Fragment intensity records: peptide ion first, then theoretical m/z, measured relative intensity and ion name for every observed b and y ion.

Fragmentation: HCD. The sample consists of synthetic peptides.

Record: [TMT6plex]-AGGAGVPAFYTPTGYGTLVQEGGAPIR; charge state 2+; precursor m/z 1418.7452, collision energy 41
175.119 [9](y1+) 301.207 [13](b1+) 358.229 [9](b2+) 385.256 [7](y3+)
415.250 [18](b3+) 456.293 [2](y4+) 486.287 [33](b4+) 513.314 [2](y5+)
543.309 [100](b5+) 570.336 [18](y6+) 642.377 [40](b6+) 699.378 [3](y7+)
739.430 [2](b7+) 810.467 [7](b8+) 827.437 [3](y8+) 926.505 [2](y9+)
957.536 [4](b9+) 1039.589 [2](y10+) 1120.599 [2](b10+) 1140.637 [1](y11+)
1197.659 [3](y12+) 1221.646 [1](b11+) 1417.743 [1](y14+) 1615.844 [4](y16+)

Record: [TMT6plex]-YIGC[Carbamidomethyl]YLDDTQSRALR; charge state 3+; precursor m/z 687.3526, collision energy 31
175.119 [38](y1+) 359.240 [5](y3+) 393.234 [19](b1+) 416.243 [100](y7++)
473.757 [81](y8++) 506.318 [10](b2+) 563.339 [10](b3+) 723.370 [33](b4+)
777.870 [14](y13++) 834.412 [14](y14++) 851.409 [5](b12++) 886.433 [29](b5+)
886.927 [10](b13++) 943.469 [19](b14++) 946.506 [5](y8+) 999.517 [5](b6+)
1114.544 [33](b7+) 1229.571 [33](b8+)

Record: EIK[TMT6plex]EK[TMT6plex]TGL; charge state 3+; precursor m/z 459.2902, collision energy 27
132.102 [21](y1+) 189.123 [35](y2+) 243.134 [13](b2+) 290.171 [29](y3+)
543.850 [100](b5++) 567.368 [100](y6++) 594.374 [29](b6++) 600.392 [10](b3+)
622.884 [13](b7++) 647.429 [14](y4+) 776.472 [10](y5+)

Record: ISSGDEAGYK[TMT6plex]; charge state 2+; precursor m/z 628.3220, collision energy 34
201.123 [12](b2+) 376.276 [40](y1+) 460.204 [3](b5+) 528.264 [4](y8++)
539.339 [27](y2+) 571.780 [5](y9++) 589.246 [3](b6+) 596.361 [100](y3+)
667.398 [65](y4+) 796.440 [23](y5+) 911.467 [11](y6+) 968.489 [11](y7+)
1055.521 [13](y8+) 1142.553 [5](y9+)

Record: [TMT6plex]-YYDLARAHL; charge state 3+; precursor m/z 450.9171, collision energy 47
132.102 [17](y1+) 269.161 [30](y2+) 340.198 [7](y3+) 393.234 [100](b1+)
496.299 [4](y4+) 506.277 [10](b6++) 556.297 [23](b2+) 567.336 [15](y5+)
671.324 [76](b3+) 680.420 [3](y6+) 784.408 [13](b4+) 795.447 [2](y7+)
855.445 [7](b5+)

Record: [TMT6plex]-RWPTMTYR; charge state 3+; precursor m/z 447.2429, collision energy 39
175.119 [100](y1+) 193.639 [66](b1++) 220.119 [1](y3++) 286.679 [9](b2++)
335.205 [4](b3++) 338.182 [28](y2+) 384.689 [8](y6++) 385.729 [29](b4++)
386.271 [33](b1+) 439.230 [66](y3+) 451.249 [30](b5++) 477.729 [2](y7++)
501.773 [31](b6++) 570.270 [78](y4+) 583.305 [11](b7++) 671.318 [46](y5+)
768.371 [41](y6+) 901.492 [2](b5+) 954.450 [10](y7+) 1002.539 [2](b6+)

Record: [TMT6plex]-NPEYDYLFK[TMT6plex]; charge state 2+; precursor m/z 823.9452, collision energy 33
344.213 [100](b1+) 376.276 [29](y1+) 441.266 [3](b2+) 523.344 [28](y2+)
570.308 [19](b3+) 636.428 [14](y3+) 652.342 [6](y8++) 733.372 [7](b4+)
799.492 [47](y4+) 848.399 [45](b5+) 914.518 [12](y5+) 1011.462 [12](b6+)
1077.582 [14](y6+) 1124.546 [15](b7+) 1206.624 [3](y7+) 1271.615 [6](b8+)
1303.677 [52](y8+)